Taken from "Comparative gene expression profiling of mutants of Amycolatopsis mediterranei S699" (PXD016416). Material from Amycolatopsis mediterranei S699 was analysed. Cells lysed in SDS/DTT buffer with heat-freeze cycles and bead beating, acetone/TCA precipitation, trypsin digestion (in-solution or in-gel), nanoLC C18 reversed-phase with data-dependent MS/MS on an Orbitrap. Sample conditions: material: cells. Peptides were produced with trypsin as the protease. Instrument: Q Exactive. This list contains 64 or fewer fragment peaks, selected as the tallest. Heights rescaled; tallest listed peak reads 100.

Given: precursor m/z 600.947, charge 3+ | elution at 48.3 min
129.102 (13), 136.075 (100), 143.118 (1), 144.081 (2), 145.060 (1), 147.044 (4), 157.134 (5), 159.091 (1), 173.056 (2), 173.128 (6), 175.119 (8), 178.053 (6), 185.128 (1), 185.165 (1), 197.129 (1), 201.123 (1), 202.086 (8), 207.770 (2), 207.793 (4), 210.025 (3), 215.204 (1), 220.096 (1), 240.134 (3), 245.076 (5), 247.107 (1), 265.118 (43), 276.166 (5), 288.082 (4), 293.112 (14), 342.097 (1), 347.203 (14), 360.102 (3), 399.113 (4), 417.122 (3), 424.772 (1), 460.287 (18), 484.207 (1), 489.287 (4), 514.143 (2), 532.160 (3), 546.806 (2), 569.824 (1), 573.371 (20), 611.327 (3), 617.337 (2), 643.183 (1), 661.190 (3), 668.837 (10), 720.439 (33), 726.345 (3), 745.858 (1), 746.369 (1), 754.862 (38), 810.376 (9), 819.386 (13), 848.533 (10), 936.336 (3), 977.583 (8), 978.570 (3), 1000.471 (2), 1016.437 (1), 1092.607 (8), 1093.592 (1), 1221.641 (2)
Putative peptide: YEGDDEDEKFLLATR (confident, 99%)
Modifications: none
Chemical formula: C78H117N19O30
Bond coverage: 13 of 14
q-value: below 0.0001
From protein: Transcription elongation factor GreA (greA, A0A9R0P5M4)
Position in protein: 99-113
Species: Amycolatopsis mediterranei
Assignments: 136.075 is imm(Y), 145.060 is int. GD-28, 157.134 is int. LA-28, 173.056 is int. GD, 175.119 is y1, 185.128 is int. LA, 245.076 is int. DE, 265.118 is a2, 276.166 is y2, 288.082 is int. GDD, 293.112 is b2, 347.203 is y3, 360.102 is int. DDE, 417.122 is int. EGDD, 424.772 is y7^2, 460.287 is y4, 489.287 is y8^2, 546.806 is y9^2, 573.371 is y5, 611.327 is y10^2, 668.837 is y11^2, 720.439 is y6, 745.858 is y13-18^2, 754.862 is y13^2, 810.376 is y14-18^2, 819.386 is y14^2, 848.533 is y7, 977.583 is y8, 1092.607 is y9, 1221.641 is y10